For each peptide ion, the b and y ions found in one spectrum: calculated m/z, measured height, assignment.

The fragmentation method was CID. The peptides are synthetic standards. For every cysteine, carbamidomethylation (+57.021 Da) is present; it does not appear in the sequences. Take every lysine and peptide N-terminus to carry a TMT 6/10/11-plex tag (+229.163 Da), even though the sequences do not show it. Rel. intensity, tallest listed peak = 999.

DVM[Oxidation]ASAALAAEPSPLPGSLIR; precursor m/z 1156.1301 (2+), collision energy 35
345.20	34	b1+
444.27	34	b2+
591.30	34	b3+
642.39	172	y6+
662.34	34	b4+
749.37	34	b5+
820.41	69	b6+
852.53	69	y8+
891.44	138	b7+
1004.53	207	b8+
1036.61	999	y10+
1075.57	207	b9+
1146.60	34	b10+
1165.66	138	y11+
1236.69	241	y12+
1275.65	379	b11+
1307.73	276	y13+
1420.82	172	y14+
1491.85	138	y15+
1562.89	103	y16+
1649.92	69	y17+
1669.87	34	b15+
1720.96	69	y18+
1867.99	34	y19+

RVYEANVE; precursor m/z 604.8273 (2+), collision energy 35
247.13	40	y2+
386.27	40	b1+
389.23	110	b4++
424.75	40	b5++
432.21	10	y4+
481.77	999	b6++
485.34	20	b2+
531.30	669	b7++
561.25	20	y5+
648.40	20	b3+
777.45	50	b4+
848.48	80	b5+
962.53	260	b6+
1061.59	40	b7+

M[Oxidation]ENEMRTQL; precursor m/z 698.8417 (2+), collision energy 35
361.21	20	y3+
377.21	40	b1+
506.25	130	b2+
510.74	60	y8++
517.31	50	y4+
518.74	160	b6++
569.27	80	b7++
620.29	70	b3+
633.29	380	b8++
648.35	999	y5+
749.33	509	b4+
777.39	30	y6+
880.37	90	b5+
891.44	230	y7+
1020.48	130	y8+
1036.48	20	b6+

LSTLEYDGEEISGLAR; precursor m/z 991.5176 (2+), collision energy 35
343.25	80	b1+
416.26	20	y4+
430.29	80	b2+
503.29	70	y5+
531.33	110	b3+
616.38	160	y6+
644.42	120	b4+
745.42	170	y7+
773.46	310	b5+
874.46	20	y8+
931.48	999	y9+
936.52	100	b6+
1046.51	100	y10+
1051.55	739	b7+
1108.57	30	b8+
1209.57	230	y11+
1237.61	100	b9+
1338.62	140	y12+
1366.66	130	b10+
1451.70	80	y13+
1479.74	60	b11+
1552.75	70	y14+
1566.77	20	b12+
1623.80	20	b13+
1639.78	190	y15+
1736.88	20	b14+
1807.92	50	b15+

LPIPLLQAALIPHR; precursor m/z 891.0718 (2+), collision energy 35
343.25	340	b1+
409.23	200	y3+
440.31	60	b2+
522.31	50	y4+
553.39	220	b3+
614.88	60	y11++
635.40	40	y5+
671.42	50	y12++
706.44	50	y6+
719.95	40	y13++
763.53	60	b5+
777.47	80	y7+
804.02	10	b13++
876.61	30	b6+
905.53	80	y8+
1004.67	30	b7+
1018.62	70	y9+
1075.71	20	b8+
1131.70	10	y10+
1146.74	40	b9+
1228.75	470	y11+
1259.83	60	b10+
1341.84	20	y12+
1372.91	190	b11+
1438.89	999	y13+
1607.02	20	b13+

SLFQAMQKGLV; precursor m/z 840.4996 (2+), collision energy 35
288.19	55	y3+
317.20	111	b1+
430.29	194	b2+
552.33	55	y8++
577.35	222	b3+
645.45	194	y4+
696.91	721	b8++
705.41	361	b4+
725.42	888	b9++
773.51	194	y5+
776.45	333	b5+
781.96	999	b10++
904.55	222	y6+
907.49	166	b6+
975.59	333	y7+
1035.55	166	b7+
1103.64	222	y8+
1250.71	222	y9+
1363.80	111	y10+

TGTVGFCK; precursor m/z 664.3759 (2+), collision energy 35
331.22	160	b1+
376.28	220	y1+
388.24	100	b2+
470.76	70	y6++
489.29	460	b3+
536.31	370	y2+
588.36	390	b4+
645.38	210	b5+
683.37	170	y3+
740.40	999	y4+
792.45	220	b6+
839.46	410	y5+
940.51	150	y6+
952.48	140	b7+
997.53	430	y7+